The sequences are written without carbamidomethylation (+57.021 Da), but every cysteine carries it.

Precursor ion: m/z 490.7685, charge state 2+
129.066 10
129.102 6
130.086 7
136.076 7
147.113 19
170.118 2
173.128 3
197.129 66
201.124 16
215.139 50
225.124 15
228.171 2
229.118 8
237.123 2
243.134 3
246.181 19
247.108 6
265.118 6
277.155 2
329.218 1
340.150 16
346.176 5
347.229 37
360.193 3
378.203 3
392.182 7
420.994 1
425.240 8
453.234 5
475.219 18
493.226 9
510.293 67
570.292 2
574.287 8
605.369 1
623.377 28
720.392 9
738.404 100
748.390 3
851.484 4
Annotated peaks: 129.102 y1-H2O, 130.086 y1-NH3, 136.076 immonium Y, 147.113 y1, 173.128 int(TV-CO), 201.124 int(TV), 215.139 a2, 225.124 b2-H2O, 228.171 y2-H2O, 229.118 int(ID), 237.123 int(YT-CO), 243.134 b2, 246.181 y2, 247.108 int(YT-H2O), 265.118 int(YT), 277.155 int(LY), 329.218 y3-H2O, 340.150 b3-H2O, 347.229 y3, 360.193 int(LYT-H2O), 378.203 int(LYT), 392.182 int(DLY), 453.234 b4-H2O, 510.293 y4, 605.369 y5-H2O, 623.377 y5, 720.392 y6-H2O, 738.404 y6, 851.484 y7
Best match: EIDLYTVK
Posterior probability: 0.99
PTMs: none
Molecular formula: C45H73N9O15
Theoretical neutral mass: 979.5226 Da
Matched intensity: 77%
Cleavages seen: 7 of 7
Measured neutral mass: 979.522 Da
Order taken from the database: none

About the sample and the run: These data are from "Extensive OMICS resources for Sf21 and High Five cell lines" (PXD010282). The study's record names Spodoptera frugiperda and Trichoplusia ni. Experimental condition: strain: High Five; material: cells; extract: tryptic peptides, high pH reversed-phase prefractionated; method: MaxQuant Andromeda peak list, HCD FTMS. The proteins were cleaved with trypsin. The software merged each recognised isotope cluster into one peak at charge 1.